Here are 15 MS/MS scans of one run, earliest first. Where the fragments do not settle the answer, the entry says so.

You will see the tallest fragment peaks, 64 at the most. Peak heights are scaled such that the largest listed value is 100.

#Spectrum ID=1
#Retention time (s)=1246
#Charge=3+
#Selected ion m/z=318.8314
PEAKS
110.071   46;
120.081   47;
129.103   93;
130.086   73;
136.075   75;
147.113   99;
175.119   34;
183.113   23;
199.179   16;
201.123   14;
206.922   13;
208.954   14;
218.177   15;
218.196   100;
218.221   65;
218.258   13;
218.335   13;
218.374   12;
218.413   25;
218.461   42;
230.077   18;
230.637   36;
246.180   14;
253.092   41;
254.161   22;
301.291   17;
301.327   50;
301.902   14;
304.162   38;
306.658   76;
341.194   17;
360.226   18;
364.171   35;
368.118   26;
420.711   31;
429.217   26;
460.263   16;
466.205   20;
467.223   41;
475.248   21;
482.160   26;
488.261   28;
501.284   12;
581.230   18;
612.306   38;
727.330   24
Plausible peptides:
1. PRSFYER (0.99)
Matched intensity: 22%
Ion assignments: Imm-F 120.081, Imm-Y 136.075, y(1) 175.119, b(2) 254.161, y(2) 304.162, b(3) 341.194, y(6)++ 429.217, a(4) 460.263, y(3) 467.223, b(4) 488.261

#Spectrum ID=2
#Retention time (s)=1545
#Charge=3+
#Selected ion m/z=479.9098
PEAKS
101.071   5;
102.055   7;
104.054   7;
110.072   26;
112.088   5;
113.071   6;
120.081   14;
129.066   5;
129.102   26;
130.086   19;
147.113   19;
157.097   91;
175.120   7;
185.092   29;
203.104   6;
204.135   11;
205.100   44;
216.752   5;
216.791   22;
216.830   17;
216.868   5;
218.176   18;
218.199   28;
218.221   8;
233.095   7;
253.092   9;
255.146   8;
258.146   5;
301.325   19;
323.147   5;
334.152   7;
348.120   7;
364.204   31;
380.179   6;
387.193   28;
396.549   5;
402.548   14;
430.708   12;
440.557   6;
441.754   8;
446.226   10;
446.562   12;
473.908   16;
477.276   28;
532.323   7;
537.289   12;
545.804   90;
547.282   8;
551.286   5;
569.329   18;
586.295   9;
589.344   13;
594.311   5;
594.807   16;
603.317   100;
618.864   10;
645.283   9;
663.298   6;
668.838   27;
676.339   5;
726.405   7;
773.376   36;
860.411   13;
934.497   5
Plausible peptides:
1. TMDHARHGFLPR (0.99)
Matched intensity: 49%
Ion assignments: Imm-M 104.054, Imm-H 110.072, Imm-R-NH3 112.088, Imm-F 120.081, y(1) 175.120, a(2) 205.100, b(2) 233.095, internal DH 253.092, y(2)-NH3 255.146, b(3) 348.120, y(9)+++ 364.204, y(10)+++ 402.548, y(7)++ 441.754, y(11)+++ 446.226, y(11)+++ isotope 446.562, parent-H2O+++ 473.908, y(8)++ 477.276, y(4) 532.323, y(9)-NH3++ 537.289, y(9)++ 545.804, y(5) 589.344, y(10)-H2O++ 594.311, y(10)-NH3++ 594.807, y(10)++ 603.317, y(11)++ 668.838, y(6) 726.405

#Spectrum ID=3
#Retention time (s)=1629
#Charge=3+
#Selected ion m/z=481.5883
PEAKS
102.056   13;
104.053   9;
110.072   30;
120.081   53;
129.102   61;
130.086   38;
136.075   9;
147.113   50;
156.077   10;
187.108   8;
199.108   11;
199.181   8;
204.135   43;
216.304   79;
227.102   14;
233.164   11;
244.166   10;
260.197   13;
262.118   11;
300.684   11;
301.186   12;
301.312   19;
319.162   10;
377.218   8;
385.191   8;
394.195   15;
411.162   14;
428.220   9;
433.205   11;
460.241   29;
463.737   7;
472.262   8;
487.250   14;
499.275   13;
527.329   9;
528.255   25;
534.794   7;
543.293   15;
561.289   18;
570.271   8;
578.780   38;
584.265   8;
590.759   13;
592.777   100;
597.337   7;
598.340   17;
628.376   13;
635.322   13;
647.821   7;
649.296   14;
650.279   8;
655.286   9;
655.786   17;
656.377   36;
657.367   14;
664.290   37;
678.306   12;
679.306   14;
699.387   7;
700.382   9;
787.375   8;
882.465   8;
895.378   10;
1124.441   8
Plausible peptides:
1. LLRGSEPETPSEK (0.99)
Matched intensity: 27%
Ion assignments: Imm-E 102.056, y(1)-H2O 129.102, y(1)-NH3 130.086, y(1) 147.113, a(2) 199.181, b(7)++ 377.218, y(7)-H2O++ 385.191, y(7)++ 394.195, y(4) 460.241, b(5) 527.329, y(5) 561.289, a(6) 628.376, b(6) 656.377, y(7) 787.375, b(8) 882.465

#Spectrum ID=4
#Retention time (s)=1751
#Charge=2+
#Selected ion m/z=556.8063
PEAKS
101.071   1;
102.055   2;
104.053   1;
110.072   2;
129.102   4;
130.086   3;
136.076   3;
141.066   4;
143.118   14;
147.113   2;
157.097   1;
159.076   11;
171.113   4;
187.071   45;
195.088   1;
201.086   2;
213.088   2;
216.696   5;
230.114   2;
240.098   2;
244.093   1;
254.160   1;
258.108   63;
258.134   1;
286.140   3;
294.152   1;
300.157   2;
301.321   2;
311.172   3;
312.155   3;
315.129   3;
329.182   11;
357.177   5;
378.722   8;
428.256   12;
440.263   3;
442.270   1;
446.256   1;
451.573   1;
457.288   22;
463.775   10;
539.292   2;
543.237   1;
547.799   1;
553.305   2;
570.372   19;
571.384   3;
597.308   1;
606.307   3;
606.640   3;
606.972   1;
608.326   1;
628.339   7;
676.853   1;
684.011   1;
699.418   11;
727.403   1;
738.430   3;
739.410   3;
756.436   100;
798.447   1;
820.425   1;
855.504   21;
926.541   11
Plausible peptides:
1. GEAVGELPRGK (0.99)
Matched intensity: 86%
Ion assignments: Imm-E 102.055, y(1)-H2O 129.102, y(1)-NH3 130.086, internal AV-CO 143.118, y(1) 147.113, internal VG 157.097, a(2) 159.076, internal AV 171.113, b(2) 187.071, internal EA 201.086, a(3) 230.114, b(3)-H2O 240.098, internal PR 254.160, b(3) 258.108, internal VGE 286.140, internal EAV 300.157, a(4) 329.182, b(4) 357.177, y(7)++ 378.722, y(8)++ 428.256, y(4)-NH3 440.263, y(4) 457.288, y(9)++ 463.775, b(6) 543.237, parent-H2O++ 547.799, y(5) 570.372, y(6) 699.418, y(7)-H2O 738.430, y(7)-NH3 739.410, y(7) 756.436, y(8) 855.504, y(9) 926.541

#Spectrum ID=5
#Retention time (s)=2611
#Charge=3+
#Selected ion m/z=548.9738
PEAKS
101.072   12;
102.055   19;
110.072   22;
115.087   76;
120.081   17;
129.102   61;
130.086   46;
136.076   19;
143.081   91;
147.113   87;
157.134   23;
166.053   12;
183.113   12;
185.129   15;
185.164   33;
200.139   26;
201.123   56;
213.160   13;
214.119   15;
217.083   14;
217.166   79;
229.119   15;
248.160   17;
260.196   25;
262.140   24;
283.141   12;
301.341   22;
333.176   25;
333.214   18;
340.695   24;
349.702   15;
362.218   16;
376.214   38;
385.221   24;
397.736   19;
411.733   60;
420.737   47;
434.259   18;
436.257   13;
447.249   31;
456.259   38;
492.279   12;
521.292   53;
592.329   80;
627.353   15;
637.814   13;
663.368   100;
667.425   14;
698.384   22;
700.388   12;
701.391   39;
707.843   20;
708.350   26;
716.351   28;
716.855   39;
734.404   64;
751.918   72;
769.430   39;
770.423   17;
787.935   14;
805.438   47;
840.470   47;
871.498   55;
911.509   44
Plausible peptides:
1. SAVAKHFVALSTNTAK (0.60)
Ion assignments: Imm-H 110.072, Imm-F 120.081, y(1)-H2O 129.102, y(1)-NH3 130.086, y(1) 147.113, y(2)-H2O 200.139, y(2)-NH3 201.123, b(8)-H2O++ 411.733, b(8)++ 420.737, b(9)-H2O++ 447.249, b(9)++ 456.259, y(7) 734.404, y(8) 805.438, b(8) 840.470, b(9) 911.509

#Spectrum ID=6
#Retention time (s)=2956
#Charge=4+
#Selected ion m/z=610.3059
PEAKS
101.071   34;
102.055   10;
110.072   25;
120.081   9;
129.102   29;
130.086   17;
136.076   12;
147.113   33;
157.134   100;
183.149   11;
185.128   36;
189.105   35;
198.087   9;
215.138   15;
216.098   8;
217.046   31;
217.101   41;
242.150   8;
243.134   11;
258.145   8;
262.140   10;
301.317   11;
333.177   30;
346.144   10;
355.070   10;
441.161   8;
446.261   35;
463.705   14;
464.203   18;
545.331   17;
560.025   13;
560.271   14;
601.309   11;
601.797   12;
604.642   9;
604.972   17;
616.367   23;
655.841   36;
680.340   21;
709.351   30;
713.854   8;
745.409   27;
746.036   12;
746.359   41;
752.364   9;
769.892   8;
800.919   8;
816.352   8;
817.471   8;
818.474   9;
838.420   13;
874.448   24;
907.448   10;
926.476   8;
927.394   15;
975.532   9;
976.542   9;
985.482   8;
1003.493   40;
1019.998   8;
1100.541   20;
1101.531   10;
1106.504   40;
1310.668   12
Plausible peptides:
1. ALQSPEHHIDPIYEDRVYQK (0.90)
Matched intensity: 43%
Ion assignments: Imm-Q 101.071, Imm-E 102.055, Imm-H 110.072, y(1)-H2O 129.102, y(1)-NH3 130.086, Imm-Y 136.076, y(1) 147.113, a(2) 157.134, b(2) 185.128, y(2)-NH3 258.145, y(14)+++ 604.972, y(10)++ 655.841, y(16)+++ 680.340, y(17)+++ 709.351, b(7)-NH3 746.359, y(12)++ 769.892, y(13)++ 838.420, y(16)++ 1019.998, y(8) 1100.541, y(10) 1310.668

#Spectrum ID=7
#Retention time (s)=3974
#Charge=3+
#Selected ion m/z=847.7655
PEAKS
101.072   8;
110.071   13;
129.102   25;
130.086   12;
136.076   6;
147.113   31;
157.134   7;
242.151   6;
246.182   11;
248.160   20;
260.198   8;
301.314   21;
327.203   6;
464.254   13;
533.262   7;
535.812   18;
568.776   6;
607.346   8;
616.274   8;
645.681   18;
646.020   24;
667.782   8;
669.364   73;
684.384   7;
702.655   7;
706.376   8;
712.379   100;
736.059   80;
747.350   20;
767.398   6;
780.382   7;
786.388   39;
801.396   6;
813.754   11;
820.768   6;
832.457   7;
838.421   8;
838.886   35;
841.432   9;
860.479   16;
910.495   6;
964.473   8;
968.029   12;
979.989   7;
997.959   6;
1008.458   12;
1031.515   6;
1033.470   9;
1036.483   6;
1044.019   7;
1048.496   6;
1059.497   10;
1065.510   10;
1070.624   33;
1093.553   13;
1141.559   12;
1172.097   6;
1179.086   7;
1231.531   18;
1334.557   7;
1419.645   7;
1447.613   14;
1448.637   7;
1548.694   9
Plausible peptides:
1. TPGVVENHGFFLNPSRSSPQEIK with an M+1 precursor (0.30)
2. TPGVVEN(deam)HGFFLNPSRSSPQEIK (0.20)
3. TPGVVENHGFFLN(deam)PSRSSPQEIK (0.05)
Ion assignments (best match): Imm-Q 101.072, Imm-H 110.071, y(1)-H2O 129.102, y(1)-NH3 130.086, y(1) 147.113, y(2) 260.198, y(8)-NH3++ 464.254, y(12)-H2O++ 669.364, y(22)+++ 813.754, parent-H2O+++ 841.432, y(18)++ 1044.019, y(19)++ 1093.553

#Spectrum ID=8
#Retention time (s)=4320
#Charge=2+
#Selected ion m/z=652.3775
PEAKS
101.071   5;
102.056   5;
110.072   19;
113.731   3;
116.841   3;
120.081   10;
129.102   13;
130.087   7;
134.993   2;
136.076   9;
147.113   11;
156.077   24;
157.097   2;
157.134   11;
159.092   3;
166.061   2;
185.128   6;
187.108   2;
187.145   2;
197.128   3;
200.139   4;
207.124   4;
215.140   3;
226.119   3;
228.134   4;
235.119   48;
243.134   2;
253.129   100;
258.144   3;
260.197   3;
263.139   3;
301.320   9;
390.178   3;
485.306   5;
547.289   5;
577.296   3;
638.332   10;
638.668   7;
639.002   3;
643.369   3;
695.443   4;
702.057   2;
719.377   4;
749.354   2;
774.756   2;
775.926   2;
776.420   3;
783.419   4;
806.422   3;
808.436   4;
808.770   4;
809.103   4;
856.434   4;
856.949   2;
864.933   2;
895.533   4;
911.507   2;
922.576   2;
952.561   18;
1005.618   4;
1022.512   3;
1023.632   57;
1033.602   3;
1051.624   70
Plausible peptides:
1. EGIGRVIGLGVPH (0.35)
Ion assignments: a(1) 102.056, Imm-H 110.072, internal GV-CO 129.102, y(1) 156.077, internal GV 157.097, internal VP 197.128, internal GIG 228.134, y(2)-H2O 235.119, y(2) 253.129, parent-H2O++ 643.369, b(9) 895.533, b(10) 952.561, a(11) 1023.632, b(11) 1051.624

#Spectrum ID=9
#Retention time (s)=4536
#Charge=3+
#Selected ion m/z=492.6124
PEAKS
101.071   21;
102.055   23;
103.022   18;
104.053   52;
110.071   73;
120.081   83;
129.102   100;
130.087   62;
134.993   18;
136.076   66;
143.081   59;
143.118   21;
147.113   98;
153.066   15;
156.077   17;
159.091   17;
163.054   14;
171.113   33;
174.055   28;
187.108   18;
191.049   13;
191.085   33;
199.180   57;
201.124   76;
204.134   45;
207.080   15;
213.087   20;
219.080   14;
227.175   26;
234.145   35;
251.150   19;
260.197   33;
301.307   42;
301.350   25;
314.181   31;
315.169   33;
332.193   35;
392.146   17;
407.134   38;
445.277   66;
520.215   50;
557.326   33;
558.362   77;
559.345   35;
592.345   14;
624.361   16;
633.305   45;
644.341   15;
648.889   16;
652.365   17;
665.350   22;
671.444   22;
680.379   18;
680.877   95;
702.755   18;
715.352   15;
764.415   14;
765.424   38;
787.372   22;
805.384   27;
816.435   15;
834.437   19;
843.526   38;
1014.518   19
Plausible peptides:
1. ILDRC(diox)ATILLQGK (0.85)
Matched intensity: 42%
Ion assignments: Imm-Q 101.071, y(1)-H2O 129.102, y(1)-NH3 130.087, y(1) 147.113, y(2)-NH3 187.108, a(2) 199.180, y(2) 204.134, b(2) 227.175, y(3)-H2O 314.181, y(3)-NH3 315.169, y(3) 332.193, internal DRC(diox) 407.134, y(4) 445.277, internal LDRC(diox) 520.215, y(5) 558.362, b(5) 633.305, y(6) 671.444, b(7)-H2O 787.372, b(7) 805.384, y(8) 843.526, b(9)-NH3 1014.518

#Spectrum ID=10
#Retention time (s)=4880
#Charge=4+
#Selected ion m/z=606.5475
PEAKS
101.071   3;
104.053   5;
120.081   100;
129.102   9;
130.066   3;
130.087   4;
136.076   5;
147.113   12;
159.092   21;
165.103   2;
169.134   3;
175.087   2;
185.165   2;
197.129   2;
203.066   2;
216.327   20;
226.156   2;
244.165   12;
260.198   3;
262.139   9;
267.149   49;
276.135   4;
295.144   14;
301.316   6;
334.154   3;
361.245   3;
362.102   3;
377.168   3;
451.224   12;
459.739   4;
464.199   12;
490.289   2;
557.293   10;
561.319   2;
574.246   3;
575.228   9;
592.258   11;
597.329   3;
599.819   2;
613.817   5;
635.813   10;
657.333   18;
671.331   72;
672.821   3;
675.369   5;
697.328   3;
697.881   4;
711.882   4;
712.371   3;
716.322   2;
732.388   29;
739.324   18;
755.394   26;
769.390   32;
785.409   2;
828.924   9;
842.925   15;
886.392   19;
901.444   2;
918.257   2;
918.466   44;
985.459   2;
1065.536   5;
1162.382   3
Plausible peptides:
1. N(deam)ERVSEGPRPFAPVFFQSDDK (0.90)
Matched intensity: 59%
Ion assignments: Imm-Q 101.071, Imm-F 120.081, y(1)-H2O 129.102, y(1)-NH3 130.087, y(1) 147.113, internal PV-CO 169.134, internal PV 197.129, internal SD 203.066, y(2) 262.139, internal FF-CO 267.149, internal FQ 276.135, internal FF 295.144, y(3) 377.168, y(4) 464.199, y(5)-H2O 574.246, y(5)-NH3 575.228, y(5) 592.258, b(11)++ 635.813, b(12)++ 671.331, b(6) 716.322, y(6) 739.324, b(14)++ 769.390, b(15)++ 842.925, y(7) 886.392, y(8) 985.459

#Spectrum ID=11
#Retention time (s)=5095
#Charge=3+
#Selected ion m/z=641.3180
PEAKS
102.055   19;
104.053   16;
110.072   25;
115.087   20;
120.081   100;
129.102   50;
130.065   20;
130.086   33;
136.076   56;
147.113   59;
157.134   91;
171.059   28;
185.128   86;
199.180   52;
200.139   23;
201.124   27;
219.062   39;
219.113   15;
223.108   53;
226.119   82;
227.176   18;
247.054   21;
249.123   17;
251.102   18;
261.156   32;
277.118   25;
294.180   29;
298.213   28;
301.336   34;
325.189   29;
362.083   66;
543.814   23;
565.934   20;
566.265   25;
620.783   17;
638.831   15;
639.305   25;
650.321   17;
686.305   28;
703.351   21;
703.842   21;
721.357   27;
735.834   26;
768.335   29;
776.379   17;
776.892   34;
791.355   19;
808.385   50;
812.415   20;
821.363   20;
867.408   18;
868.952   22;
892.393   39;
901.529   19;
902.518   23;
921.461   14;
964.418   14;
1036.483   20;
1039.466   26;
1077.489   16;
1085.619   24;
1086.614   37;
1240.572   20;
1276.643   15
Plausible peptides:
1. LLPQVMYLD(-h2o)GYDRDNK (0.75)
2. LLPQVMYLDGYD(-h2o)RDNK (0.05)
3. LLPQVMYLDGYDRD(-h2o)NK (0.05)
Ion assignments (best match): Imm-M 104.053, y(1)-H2O 129.102, y(1)-NH3 130.086, Imm-Y 136.076, y(1) 147.113, a(2) 199.180, b(2) 227.176, y(2) 261.156, internal PQV 325.189, y(14)+++ 565.934, y(14)+++ isotope 566.265, y(10)++ 620.783, y(11)++ 686.305, y(12)++ 735.834, y(13)-NH3++ 791.355, y(7) 867.408, y(8) 964.418, y(9) 1077.489, y(10) 1240.572

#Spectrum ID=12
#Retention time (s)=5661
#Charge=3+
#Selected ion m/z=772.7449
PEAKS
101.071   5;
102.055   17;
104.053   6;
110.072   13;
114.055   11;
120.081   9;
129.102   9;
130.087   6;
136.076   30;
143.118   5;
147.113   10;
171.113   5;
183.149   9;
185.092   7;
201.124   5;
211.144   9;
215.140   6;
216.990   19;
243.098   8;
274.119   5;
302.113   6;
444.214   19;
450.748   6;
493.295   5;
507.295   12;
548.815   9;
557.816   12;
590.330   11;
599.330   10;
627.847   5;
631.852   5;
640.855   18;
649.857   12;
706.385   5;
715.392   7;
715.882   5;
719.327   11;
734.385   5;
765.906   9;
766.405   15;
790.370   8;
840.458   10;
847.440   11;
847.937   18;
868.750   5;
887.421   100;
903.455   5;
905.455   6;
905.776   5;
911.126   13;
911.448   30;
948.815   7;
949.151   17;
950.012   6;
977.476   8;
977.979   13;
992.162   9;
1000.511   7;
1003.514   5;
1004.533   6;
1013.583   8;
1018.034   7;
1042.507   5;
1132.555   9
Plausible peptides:
1. PLLTHSGPPLTTTLPACCGPIAR (0.90)
Matched intensity: 36%
Ion assignments: Imm-H 110.072, a(2) 183.149, b(2) 211.144, y(9)++ 444.214, b(9)++ 450.748, b(10)++ 507.295, b(11)-H2O++ 548.815, b(11)++ 557.816, b(12)-H2O++ 599.330, b(13)-H2O++ 649.857, b(7) 706.385, y(7) 719.327, y(8) 790.370, y(9) 887.421, y(10) 1000.511, b(10) 1013.583

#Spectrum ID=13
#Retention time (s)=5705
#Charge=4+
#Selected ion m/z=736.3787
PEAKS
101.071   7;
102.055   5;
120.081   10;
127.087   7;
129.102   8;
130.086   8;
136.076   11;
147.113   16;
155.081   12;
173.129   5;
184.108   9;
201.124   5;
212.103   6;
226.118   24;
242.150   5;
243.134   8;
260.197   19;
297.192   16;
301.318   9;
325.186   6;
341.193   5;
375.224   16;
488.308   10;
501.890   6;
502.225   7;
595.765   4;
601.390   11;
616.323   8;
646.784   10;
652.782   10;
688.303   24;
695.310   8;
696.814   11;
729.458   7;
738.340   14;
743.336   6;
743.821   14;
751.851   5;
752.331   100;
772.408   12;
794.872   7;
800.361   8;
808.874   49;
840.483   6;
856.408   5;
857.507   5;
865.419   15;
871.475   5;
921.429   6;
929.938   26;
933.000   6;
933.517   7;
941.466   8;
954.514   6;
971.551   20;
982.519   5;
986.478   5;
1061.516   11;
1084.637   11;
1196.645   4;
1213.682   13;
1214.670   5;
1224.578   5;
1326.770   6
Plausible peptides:
1. NPPSARN(deam)GGHEADAQILELNQQLLDLK (0.90)
Matched intensity: 65%
Ion assignments: Imm-Q 101.071, Imm-E 102.055, y(1)-H2O 129.102, y(1)-NH3 130.086, y(1) 147.113, a(2) 184.108, b(2) 212.103, internal QI 242.150, internal LE 243.134, y(2) 260.197, y(3) 375.224, y(4) 488.308, b(15)+++ 501.890, b(15)+++ isotope 502.225, y(5) 601.390, b(13)++ 652.782, b(14)++ 688.303, y(6) 729.458, b(15)-NH3++ 743.821, b(15)++ 752.331, b(16)-NH3++ 800.361, b(16)++ 808.874, y(7)-NH3 840.483, b(17)-H2O++ 856.408, y(7) 857.507, b(17)++ 865.419, b(18)-NH3++ 921.429, b(18)++ 929.938, y(8) 971.551, b(19)++ 986.478, y(9) 1084.637, y(10)-NH3 1196.645, y(10) 1213.682, y(11) 1326.770

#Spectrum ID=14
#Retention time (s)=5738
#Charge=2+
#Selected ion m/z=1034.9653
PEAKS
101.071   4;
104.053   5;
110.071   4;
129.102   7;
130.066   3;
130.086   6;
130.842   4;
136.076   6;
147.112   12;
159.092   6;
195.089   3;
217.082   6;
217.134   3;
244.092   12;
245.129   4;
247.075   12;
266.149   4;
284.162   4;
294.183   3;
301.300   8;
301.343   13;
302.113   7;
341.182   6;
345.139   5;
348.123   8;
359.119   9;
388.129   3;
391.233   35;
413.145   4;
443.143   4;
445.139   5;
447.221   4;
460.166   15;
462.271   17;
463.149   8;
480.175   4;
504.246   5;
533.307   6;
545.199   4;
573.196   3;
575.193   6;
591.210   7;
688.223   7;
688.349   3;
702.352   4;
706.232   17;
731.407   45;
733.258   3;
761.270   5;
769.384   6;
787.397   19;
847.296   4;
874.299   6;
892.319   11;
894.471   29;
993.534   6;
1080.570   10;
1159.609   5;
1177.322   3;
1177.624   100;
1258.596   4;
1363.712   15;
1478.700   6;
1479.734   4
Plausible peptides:
1. MDTDQDWPSVYPTAAPFK (0.99)
Matched intensity: 80%
Ion assignments: Imm-Q 101.071, Imm-M 104.053, y(1)-H2O 129.102, y(1)-NH3 130.086, Imm-Y 136.076, y(1) 147.112, Imm-W 159.092, internal DT 217.082, internal PF-CO 217.134, internal DQ 244.092, internal PF 245.129, b(2) 247.075, internal PSV-H2O 266.149, internal PSV 284.162, y(2) 294.183, internal DW 302.113, internal PTAA 341.182, internal TDQ 345.139, b(3) 348.123, internal DQD 359.119, y(3) 391.233, b(4)-H2O 445.139, internal PSVY 447.221, internal DTDQ 460.166, y(4) 462.271, b(4) 463.149, y(5) 533.307, internal DQDW 545.199, b(5)-H2O 573.196, b(5) 591.210, b(6)-H2O 688.223, b(6) 706.232, y(7) 731.407, b(7)-H2O 874.299, b(7) 892.319, y(8) 894.471, y(9) 993.534, y(10) 1080.570, y(11)-H2O 1159.609, y(11) 1177.624, y(12) 1363.712

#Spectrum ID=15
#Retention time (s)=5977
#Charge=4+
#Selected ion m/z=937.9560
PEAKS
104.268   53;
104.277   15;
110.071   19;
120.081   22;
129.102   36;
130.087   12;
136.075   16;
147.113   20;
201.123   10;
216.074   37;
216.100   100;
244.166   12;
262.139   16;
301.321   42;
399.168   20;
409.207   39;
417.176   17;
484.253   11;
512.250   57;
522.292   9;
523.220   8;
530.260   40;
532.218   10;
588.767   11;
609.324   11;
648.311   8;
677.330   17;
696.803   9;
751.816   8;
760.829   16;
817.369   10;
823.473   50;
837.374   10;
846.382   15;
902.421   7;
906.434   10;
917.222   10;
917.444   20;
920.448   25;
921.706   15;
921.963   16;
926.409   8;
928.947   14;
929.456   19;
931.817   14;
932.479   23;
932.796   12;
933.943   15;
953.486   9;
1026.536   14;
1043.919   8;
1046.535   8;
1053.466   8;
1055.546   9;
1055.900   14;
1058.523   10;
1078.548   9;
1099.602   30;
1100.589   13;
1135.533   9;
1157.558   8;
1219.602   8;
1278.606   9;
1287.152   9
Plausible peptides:
1. EGSSHNWQHITDQIGMFC(diox)FTGLKPEQVERLTK (0.30)
2. EGSSHNWQHITDQIGM(diox)FCFTGLKPEQVERLTK (0.05)
Ion assignments (best match): Imm-H 110.071, Imm-F 120.081, y(1)-H2O 129.102, y(1)-NH3 130.087, y(1) 147.113, b(9)-H2O++ 523.220, b(9)++ 532.218, b(10)++ 588.767, b(12)++ 696.803, b(13)-H2O++ 751.816, b(13)++ 760.829, b(14)++ 817.369, y(14)++ 823.473, b(15)-NH3++ 837.374, b(18)-NH3++ 1043.919, y(26)+++ 1046.535, y(18)++ 1058.523, y(9) 1099.602, y(22)-NH3++ 1278.606, y(22)++ 1287.152

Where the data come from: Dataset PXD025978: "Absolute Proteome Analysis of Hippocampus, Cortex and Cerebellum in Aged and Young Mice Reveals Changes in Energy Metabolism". The sample material stems from Mus musculus. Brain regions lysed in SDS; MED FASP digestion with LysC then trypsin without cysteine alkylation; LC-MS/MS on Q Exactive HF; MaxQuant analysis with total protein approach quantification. Sample details: strain: C57BL/10J; extract: SDS lysate, MED FASP LysC and trypsin digest. The protein sample was treated with trypsin for digestion. The mass spectrometer used was Q Exactive HF, with HCD as the fragmentation method.